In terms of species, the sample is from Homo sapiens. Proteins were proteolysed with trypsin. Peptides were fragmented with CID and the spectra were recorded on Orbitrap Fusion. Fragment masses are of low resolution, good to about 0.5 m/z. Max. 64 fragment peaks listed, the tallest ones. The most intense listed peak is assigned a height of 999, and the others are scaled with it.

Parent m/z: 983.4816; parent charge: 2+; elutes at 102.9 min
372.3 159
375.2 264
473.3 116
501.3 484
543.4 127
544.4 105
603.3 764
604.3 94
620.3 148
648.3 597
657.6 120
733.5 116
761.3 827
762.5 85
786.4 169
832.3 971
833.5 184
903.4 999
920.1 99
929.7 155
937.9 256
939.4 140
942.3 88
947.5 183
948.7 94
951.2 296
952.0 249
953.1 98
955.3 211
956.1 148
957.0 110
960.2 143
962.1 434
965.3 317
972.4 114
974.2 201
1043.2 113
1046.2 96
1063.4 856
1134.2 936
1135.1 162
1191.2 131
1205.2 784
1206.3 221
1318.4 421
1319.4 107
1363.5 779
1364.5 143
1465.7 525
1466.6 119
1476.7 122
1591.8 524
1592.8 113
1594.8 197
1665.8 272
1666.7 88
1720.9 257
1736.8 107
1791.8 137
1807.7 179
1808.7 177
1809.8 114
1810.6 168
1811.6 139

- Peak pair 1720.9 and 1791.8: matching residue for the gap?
  The distance between the peaks is 70.9, which fits the residue mass of alanine (A), 71.0.

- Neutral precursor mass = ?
  That works out to 1964.949 Da: (m/z − 1.00728) × 2.

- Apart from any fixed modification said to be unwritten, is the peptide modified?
  Yes, the peptide has a TMT 6/10/11-plex tag on the N-terminus and carbamidomethylation on C8.

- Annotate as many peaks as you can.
  372.3 = b(2), 375.2 = y(3), 473.3 = a(3), 501.3 = b(3), 603.3 = y(5), 604.3 = y(5) 13C, 620.3 = a(4), 648.3 = b(4), 733.5 = y(14)++ or a(5), 761.3 = b(5), 762.5 = b(5) 13C, 832.3 = y(8) or b(6), 903.4 = y(9) or b(7), 1063.4 = y(10), 1134.2 = y(11), 1135.1 = y(11) 13C, 1205.2 = y(12), 1206.3 = y(12) 13C, 1318.4 = y(13), 1319.4 = y(13) 13C, 1363.5 = b(12), 1364.5 = b(12) 13C, 1465.7 = y(14), 1466.6 = y(14) 13C, 1476.7 = b(13), 1591.8 = b(14), 1592.8 = b(14) 13C, 1594.8 = y(15), 1665.8 = y(16), 1666.7 = y(16) 13C, 1720.9 = b(15), 1791.8 = b(16)

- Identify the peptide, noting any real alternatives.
  [+229.1629]-AAEFLAAC[+57.0215]AGGDLDEAR
Confidence: confident

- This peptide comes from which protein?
  Protein phosphatase 1 regulatory subunit 12C (PPP1R12C, Q9BZL4), residues 52 to 68.

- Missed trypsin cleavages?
  Zero missed sites.

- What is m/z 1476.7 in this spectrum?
  What appears at m/z 1476.7 is b(13), namely the first 13 residues (AAEFLAACAGGDL), charge 1+.

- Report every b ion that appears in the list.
  b2, b3, b4, b5, b12, b13, b14, b15 and b16.